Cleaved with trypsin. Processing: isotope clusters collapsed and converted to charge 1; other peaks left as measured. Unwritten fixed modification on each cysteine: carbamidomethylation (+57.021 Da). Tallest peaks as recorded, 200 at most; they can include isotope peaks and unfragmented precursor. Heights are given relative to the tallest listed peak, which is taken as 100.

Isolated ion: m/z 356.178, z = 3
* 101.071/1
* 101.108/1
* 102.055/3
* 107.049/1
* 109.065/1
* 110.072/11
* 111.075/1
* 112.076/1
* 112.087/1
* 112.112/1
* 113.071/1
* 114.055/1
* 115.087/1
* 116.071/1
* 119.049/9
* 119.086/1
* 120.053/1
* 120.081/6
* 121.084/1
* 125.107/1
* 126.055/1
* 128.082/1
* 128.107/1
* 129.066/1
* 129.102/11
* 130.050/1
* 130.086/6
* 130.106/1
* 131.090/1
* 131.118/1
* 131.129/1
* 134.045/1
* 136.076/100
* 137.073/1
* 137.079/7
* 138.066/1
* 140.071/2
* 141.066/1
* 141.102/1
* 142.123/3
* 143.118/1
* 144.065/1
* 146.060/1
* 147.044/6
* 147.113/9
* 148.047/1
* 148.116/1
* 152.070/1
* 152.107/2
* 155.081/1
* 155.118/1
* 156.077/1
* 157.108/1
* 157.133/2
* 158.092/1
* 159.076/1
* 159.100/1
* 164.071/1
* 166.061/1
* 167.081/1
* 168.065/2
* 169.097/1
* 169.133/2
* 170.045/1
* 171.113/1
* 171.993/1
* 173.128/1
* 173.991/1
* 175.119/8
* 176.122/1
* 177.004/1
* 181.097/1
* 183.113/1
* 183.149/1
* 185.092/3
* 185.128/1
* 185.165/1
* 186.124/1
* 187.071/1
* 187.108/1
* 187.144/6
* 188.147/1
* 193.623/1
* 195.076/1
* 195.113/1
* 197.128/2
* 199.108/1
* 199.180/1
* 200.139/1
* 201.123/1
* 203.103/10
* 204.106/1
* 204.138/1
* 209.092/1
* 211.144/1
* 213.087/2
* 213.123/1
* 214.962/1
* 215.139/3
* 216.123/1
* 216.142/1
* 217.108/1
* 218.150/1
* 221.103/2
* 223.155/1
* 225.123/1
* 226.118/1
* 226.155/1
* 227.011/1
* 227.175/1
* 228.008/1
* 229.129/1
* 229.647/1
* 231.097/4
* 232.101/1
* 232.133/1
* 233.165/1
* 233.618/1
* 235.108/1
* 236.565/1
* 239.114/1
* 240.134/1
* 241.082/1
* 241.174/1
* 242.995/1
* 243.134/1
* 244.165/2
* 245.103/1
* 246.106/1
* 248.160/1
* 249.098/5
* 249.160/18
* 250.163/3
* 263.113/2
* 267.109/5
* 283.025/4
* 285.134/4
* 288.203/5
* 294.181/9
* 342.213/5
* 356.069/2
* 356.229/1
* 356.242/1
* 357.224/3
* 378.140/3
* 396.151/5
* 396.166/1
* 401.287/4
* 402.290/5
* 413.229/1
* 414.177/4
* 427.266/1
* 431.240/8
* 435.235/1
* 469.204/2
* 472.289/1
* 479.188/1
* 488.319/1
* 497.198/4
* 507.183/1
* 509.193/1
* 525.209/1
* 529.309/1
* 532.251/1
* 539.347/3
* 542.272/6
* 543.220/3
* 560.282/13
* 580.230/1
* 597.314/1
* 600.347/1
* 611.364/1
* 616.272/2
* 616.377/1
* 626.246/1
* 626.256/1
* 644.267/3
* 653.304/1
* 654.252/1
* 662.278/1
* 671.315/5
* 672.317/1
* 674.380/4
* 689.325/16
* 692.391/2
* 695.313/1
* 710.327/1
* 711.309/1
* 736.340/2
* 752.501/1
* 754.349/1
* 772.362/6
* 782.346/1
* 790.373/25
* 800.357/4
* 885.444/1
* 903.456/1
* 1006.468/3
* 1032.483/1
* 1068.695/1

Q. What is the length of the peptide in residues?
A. A total of 8 residues.

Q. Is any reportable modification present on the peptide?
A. The answer is no.

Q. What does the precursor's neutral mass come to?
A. 1065.512 Da [(m/z − 1.00728) × 3].

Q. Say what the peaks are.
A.
147.11,y1 +K
294.18,y2 +F
431.24,y3 +H
216.12,y3++
560.28,y4 +E
689.33,y5 +E
790.37,y6 +T
903.46,y7 +L
129.10,y1-H2O
130.09,y1-NH3
413.23,y3-H2O
542.27,y4-H2O
671.32,y5-H2O
772.36,y6-H2O
885.44,y7-H2O
249.16,a2
187.14,int(LT-CO)
197.13,int(LT-H2O)
203.10,int(TE-CO)
213.09,int(TE-H2O)
215.14,int(LT)
231.10,int(TE)
239.11,int(EH-CO)
249.10,int(EH-H2O)
267.11,int(EH)
285.13,int(HF)
378.14,int(EEH-H2O)
396.15,int(EEH)
396.17,int(EHF-H2O)
414.18,int(EHF)
497.20,int(TEEH)
543.22,int(EEHF)
101.11,immonium K
102.06,immonium E
110.07,immonium H
120.08,immonium F
136.08,immonium Y
111.08,immonium H isotope
121.08,immonium F isotope
130.11,y1-H2O isotope
131.09,y1-NH3 isotope
137.08,immonium Y isotope
148.12,y1 isotope
188.15,int(LT-CO) isotope
204.11,int(TE-CO) isotope
216.14,int(LT) isotope
232.10,int(TE) isotope
250.16,a2 isotope
672.32,y5-H2O isotope

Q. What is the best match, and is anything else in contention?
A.
1. YLTEEHFK (secure, 99%)